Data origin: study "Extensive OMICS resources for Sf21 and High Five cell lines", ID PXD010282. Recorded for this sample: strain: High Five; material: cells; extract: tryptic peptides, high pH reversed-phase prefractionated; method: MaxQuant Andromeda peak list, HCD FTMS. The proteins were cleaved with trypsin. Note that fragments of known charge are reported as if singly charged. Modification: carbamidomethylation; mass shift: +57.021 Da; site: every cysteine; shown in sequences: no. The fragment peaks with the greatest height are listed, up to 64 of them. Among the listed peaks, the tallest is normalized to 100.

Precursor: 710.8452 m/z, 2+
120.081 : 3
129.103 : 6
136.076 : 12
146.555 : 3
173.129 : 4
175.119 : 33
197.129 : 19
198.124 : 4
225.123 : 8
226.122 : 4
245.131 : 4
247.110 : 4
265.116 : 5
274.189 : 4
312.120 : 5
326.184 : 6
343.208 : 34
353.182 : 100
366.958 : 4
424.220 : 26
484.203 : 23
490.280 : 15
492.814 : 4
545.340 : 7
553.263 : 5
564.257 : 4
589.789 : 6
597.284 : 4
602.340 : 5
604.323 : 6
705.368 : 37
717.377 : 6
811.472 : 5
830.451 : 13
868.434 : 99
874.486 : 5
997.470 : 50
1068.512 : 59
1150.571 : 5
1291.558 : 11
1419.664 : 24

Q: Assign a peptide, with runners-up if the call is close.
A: {"[-17.0265]-QIQAEYTNFPAR": 0.99}

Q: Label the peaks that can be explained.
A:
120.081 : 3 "immonium F"
129.103 : 6 "unassigned"
136.076 : 12 "immonium Y"
146.555 : 3 "unassigned"
173.129 : 4 "unassigned"
175.119 : 33 "y(1)"
197.129 : 19 "a(2)"
198.124 : 4 "unassigned"
225.123 : 8 "b(2)"
226.122 : 4 "unassigned"
245.131 : 4 "internal FP"
247.110 : 4 "internal YT-H2O"
265.116 : 5 "internal YT"
274.189 : 4 "unassigned"
312.120 : 5 "unassigned"
326.184 : 6 "y(3)-NH3"
343.208 : 34 "y(3)"
353.182 : 100 "b(3)"
366.958 : 4 "unassigned"
424.220 : 26 "b(4)"
484.203 : 23 "unassigned"
490.280 : 15 "y(4)"
492.814 : 4 "unassigned"
545.340 : 7 "unassigned"
553.263 : 5 "b(5)"
564.257 : 4 "unassigned"
589.789 : 6 "y(10)-H2O^2+"
597.284 : 4 "unassigned"
602.340 : 5 "unassigned"
604.323 : 6 "y(5)"
705.368 : 37 "y(6)"
717.377 : 6 "unassigned"
811.472 : 5 "unassigned"
830.451 : 13 "unassigned"
868.434 : 99 "y(7)"
874.486 : 5 "unassigned"
997.470 : 50 "y(8)"
1068.512 : 59 "y(9)"
1150.571 : 5 "unassigned"
1291.558 : 11 "unassigned"
1419.664 : 24 "unassigned"